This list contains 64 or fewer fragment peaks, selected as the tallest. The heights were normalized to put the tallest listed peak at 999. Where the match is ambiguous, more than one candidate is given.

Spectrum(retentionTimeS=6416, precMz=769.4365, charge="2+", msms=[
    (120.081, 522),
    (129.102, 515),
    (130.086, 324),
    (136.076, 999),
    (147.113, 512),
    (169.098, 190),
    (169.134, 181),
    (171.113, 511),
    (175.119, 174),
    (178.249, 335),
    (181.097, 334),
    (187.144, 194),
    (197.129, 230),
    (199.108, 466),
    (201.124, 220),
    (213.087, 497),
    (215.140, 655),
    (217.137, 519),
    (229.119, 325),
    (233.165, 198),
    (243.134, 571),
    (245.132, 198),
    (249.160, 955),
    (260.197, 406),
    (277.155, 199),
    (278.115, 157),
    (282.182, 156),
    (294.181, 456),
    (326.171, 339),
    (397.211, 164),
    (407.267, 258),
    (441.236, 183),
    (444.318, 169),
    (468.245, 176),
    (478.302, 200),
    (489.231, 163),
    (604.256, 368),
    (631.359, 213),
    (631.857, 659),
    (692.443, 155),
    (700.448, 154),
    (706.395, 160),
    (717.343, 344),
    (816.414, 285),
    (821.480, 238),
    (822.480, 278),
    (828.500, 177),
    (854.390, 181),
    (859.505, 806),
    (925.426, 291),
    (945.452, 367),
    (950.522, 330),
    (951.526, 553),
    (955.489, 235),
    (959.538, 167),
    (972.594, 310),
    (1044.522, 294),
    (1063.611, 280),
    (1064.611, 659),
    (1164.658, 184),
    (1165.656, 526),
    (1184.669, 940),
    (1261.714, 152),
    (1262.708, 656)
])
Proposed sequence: YLPTLEETLAFLK
Confidence: 90%
PTMs: none
Error: +9.4 ppm
Intensity explained: 29%
Neutral mass: 1536.858 Da
Termini: one end was not made by the enzyme
Residues whose order the peaks leave open: Y1-L2, T8-L9
Fragment assignments:
  120.081 immonium F
  129.102 y1-18
  130.086 y1-17
  136.076 immonium Y
  147.113 y1
  249.160 a2
  260.197 y2
  277.155 b2
  407.267 y3
  441.236 int PTLE
  478.302 y4
  631.359 y11(2+)
  692.443 y6
  821.480 y7
  950.522 y8
  1063.611 y9
  1164.658 y10
  1261.714 y11

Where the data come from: Taxonomy: Moorella thermoacetica ATCC 39073. Sample conditions: strain: ATCC 39073. The protein sample was treated with trypsin for digestion. Mass spectrometer: Orbitrap Fusion Lumos. Fragmentation method: HCD.